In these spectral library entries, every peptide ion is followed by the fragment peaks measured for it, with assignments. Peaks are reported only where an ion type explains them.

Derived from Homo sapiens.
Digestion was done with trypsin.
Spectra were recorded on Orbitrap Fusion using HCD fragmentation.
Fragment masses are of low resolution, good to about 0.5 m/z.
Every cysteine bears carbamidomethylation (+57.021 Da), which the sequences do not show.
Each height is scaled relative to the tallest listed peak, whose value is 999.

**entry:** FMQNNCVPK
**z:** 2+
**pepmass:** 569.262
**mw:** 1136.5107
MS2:
147.0: 173 (y1+)
226.2: 178 (y2-H2O+)
244.1: 991 (y2+)
251.1: 999 (a2+)
279.1: 162 (b2+)
343.2: 93 (y3+)
407.1: 45 (b3+)
430.3: 100 (y7++)
617.3: 145 (y5+ or b5-H2O+)
731.3: 302 (y6+)
732.3: 155 (y6+ isotope)
841.4: 101 (y7-H2O+)
842.4: 316 (y7-NH3+)
843.4: 176 (y7-NH3+ isotope)
859.4: 652 (y7+)
860.4: 314 (y7+ isotope)
877.4: 57 (b7-NH3+)
990.5: 138 (y8+)
Estimated confidence: 0.99

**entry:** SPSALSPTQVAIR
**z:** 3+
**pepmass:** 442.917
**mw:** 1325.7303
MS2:
175.1: 240 (y1+)
185.1: 441 (b2+)
244.1: 35 (a3+)
272.2: 999 (b3+ or b6++)
288.2: 56 (y2+)
343.2: 103 (b4+)
359.2: 86 (y3+)
456.3: 907 (b5+)
457.3: 258 (b5+ isotope)
670.4: 163 (y6-NH3+)
671.3: 65 (y6-NH3+ isotope)
Estimated confidence: 0.99